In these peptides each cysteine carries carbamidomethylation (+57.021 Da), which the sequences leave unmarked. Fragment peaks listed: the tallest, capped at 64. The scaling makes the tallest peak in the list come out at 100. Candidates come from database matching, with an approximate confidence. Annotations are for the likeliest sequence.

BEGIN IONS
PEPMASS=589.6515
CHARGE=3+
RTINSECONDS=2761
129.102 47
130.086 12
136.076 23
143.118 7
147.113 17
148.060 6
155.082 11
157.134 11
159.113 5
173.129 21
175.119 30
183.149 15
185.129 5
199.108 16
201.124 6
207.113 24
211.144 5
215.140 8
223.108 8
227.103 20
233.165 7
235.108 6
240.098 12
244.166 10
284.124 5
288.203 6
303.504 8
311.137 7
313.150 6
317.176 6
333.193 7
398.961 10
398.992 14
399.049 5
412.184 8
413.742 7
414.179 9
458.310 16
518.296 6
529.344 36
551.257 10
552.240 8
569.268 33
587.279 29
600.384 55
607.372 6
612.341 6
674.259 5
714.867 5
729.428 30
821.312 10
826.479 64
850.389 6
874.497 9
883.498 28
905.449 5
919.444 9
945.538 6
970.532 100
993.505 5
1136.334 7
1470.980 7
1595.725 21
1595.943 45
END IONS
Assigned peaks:
  970.532 y10
  826.479 y8
  600.384 y6
  529.344 y5
  569.268 b6-H2O
  729.428 y7
  175.119 y1
  587.279 b6
  883.498 y9
  173.129 IS-CO internal
  227.103 PE internal
  458.310 y4
  199.108 PE-CO internal
  183.149 PI-CO internal
  240.098 b2-NH3
  155.082 GP internal
  157.134 AL-CO internal
  412.184 b4-NH3
  311.137 b3-NH3
  413.742 y8^2
  201.124 IS internal
  284.124 GPE internal
  185.129 AL internal
  211.144 PI internal
Best hit: QQATSAPISGPEAAALVR (prob. 0.99)
Monoisotopic mass: 1765.9323 Da
Precursor error: +0.2 ppm
Explained intensity: 57%
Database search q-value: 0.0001
Order not fixed by the main ion series: Q1-A6, P7-I8, A15-V17

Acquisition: The sample analysed here came from Schistosoma mansoni. Recorded for this sample: material: esophageal fragment; time: adult, 45 days after mouse infection. Proteins were cut into peptides with trypsin.